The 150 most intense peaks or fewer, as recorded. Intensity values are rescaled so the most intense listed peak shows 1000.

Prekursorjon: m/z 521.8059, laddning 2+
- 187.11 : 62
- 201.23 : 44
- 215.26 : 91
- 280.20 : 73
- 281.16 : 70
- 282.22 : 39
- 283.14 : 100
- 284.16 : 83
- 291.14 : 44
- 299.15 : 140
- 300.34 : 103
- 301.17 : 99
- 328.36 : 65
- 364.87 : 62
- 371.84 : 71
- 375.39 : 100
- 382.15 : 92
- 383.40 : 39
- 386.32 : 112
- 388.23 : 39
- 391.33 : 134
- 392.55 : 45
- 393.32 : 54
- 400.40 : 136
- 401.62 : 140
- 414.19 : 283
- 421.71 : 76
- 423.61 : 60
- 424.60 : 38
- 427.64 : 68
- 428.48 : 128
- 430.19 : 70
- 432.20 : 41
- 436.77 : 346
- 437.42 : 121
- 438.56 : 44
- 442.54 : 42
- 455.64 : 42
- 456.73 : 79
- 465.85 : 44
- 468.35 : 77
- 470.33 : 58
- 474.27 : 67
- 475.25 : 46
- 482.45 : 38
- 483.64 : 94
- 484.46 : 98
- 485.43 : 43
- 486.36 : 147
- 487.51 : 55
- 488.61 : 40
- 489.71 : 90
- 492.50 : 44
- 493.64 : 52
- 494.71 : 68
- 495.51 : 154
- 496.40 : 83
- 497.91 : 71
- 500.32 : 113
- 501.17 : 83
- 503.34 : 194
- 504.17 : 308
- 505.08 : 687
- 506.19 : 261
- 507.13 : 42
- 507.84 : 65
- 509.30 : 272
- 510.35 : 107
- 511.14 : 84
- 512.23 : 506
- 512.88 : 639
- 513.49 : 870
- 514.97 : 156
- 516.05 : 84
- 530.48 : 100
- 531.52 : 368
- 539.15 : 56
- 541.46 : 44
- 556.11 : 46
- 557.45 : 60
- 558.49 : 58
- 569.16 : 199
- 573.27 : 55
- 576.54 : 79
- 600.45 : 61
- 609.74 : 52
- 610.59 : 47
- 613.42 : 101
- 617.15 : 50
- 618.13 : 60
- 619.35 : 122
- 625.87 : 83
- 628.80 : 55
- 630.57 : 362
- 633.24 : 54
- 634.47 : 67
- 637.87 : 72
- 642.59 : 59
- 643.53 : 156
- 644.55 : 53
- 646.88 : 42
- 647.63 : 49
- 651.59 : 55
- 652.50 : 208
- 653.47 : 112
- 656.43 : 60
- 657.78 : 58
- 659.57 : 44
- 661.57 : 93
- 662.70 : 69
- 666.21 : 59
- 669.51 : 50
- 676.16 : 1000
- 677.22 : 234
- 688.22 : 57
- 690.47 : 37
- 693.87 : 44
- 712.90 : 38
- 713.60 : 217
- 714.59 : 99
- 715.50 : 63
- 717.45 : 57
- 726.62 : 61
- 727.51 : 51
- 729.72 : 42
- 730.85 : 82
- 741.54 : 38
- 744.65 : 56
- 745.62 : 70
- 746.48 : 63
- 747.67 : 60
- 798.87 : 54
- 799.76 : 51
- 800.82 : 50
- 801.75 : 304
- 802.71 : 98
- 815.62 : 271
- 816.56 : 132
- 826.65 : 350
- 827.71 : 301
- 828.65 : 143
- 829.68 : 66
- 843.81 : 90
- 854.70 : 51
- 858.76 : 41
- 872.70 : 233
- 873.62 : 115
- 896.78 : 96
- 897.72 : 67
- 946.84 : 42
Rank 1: GLAGTIFVHK
Assignment confidence: very high, 98%
Formula: C49H79N13O12
Calculated monoisotopic mass: 1041.5971 Da
Intensity explained: 16%
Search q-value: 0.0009
Assigned peaks: {"530.48": "y4", "643.53": "y5 +I", "744.65": "y6 +T", "801.75": "y7 +G", "401.62": "y7^2+", "872.70": "y8 +A", "436.77": "y8^2+", "400.40": "b5", "896.78": "b9", "726.62": "y6-H2O", "495.51": "b6-H2O", "512.88": "parent-H2O^2+", "644.55": "y5 iso1", "802.71": "y7 iso1", "873.62": "y8 iso1", "897.72": "b9 iso1"}

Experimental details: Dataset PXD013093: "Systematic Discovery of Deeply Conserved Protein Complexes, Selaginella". The sample analysed here came from Selaginella moellendorffii. Sample details: run type: fraction series; material: green tissue; extract: native protein extract, size exclusion chromatography; fraction: SEC fraction 12. enzyme=trypsin. Acquisition was done on Orbitrap Fusion Lumos. Fragments were measured at unit resolution, so match them within 0.5 m/z.